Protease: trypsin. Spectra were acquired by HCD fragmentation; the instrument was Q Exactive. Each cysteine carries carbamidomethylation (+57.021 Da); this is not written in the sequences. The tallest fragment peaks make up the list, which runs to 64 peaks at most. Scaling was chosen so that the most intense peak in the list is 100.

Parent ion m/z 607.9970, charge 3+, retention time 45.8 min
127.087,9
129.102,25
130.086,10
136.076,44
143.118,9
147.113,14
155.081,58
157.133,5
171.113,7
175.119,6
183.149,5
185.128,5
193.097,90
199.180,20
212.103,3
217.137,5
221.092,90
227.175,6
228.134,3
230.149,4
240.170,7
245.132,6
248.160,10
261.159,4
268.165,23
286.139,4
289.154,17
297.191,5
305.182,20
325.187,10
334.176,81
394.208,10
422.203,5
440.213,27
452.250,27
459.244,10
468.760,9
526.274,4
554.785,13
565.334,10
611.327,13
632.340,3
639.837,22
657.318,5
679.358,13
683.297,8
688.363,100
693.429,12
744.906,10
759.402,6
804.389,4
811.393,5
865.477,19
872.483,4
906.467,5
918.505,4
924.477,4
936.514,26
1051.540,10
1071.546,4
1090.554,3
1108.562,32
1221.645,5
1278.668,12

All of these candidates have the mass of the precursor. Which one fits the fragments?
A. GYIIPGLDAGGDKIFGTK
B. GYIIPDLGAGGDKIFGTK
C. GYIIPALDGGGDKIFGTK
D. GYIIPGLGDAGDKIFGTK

Chosen: D (GYIIPGLGDAGDKIFGTK). The number of matched b and y ions is 18 for A, 14 for B, 14 for C and 22 for D.

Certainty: 0.99
Annotated peaks:
127.087,internal-PG-CO
129.102,y1-H2O
130.086,y1-NH3
136.076,immonium Y
143.118,internal-GL-CO
147.113,y1
155.081,internal-PG
171.113,internal-GL
193.097,a2
199.180,internal-II-CO
221.092,b2
227.175,internal-II
228.134,internal-GLG
230.149,y2-H2O
248.160,y2
261.159,internal-IF
268.165,internal-IPG
286.139,internal-LGD
305.182,y3
325.187,internal-PGLG
334.176,b3
440.213,internal-PGLGD
452.250,y4
468.760,y9 2+
526.274,y10 2+
554.785,y11 2+
565.334,y5
611.327,y12 2+
639.837,y13 2+
679.358,y14-H2O 2+
688.363,y14 2+
693.429,y6
744.906,y15 2+
759.402,b15 2+
865.477,y8
918.505,y9-H2O
936.514,y9
1051.540,y10
1090.554,y11-H2O
1108.562,y11
1221.645,y12
1278.668,y13